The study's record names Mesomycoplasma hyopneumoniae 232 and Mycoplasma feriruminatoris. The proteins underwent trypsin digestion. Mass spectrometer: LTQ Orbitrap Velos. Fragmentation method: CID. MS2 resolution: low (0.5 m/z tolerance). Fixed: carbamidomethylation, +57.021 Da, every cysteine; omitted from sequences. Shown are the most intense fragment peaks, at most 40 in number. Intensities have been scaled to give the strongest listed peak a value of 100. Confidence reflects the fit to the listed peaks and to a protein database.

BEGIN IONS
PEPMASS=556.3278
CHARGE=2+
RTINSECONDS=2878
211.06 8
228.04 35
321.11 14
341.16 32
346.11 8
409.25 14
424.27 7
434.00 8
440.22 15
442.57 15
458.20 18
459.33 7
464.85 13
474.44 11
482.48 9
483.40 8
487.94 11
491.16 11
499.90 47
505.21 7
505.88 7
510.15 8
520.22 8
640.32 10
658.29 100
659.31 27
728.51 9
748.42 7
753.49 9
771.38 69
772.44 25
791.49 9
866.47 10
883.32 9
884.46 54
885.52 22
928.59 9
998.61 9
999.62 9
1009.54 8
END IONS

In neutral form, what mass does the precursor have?
Taking the proton mass 1.00728 off the m/z and then multiplying by 2 gives 1110.641 Da.

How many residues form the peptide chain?
The peptide is 10 residues long.

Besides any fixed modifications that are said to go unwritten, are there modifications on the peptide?
Modifications to report: none.

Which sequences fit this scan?
#1 INLLTVHSSK (99%)

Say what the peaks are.
b_2-NH3+	211.06
b_2+	228.04
y_3+	321.11
b_3+	341.16
y_4-H2O+	440.22
y_4+	458.20
y_4+ isotope	459.33
y_9++	499.90
y_6-H2O+	640.32
y_6+	658.29
y_6+ isotope	659.31
y_7+	771.38
y_7+ isotope	772.44
b_7+	791.49
y_8-H2O+	866.47
y_8+	884.46
y_8+ isotope	885.52
y_9+	998.61

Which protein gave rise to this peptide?
DNA 3'-5' helicase (pcrA, Q600N7, Mesomycoplasma hyopneumoniae), residues 596 to 605.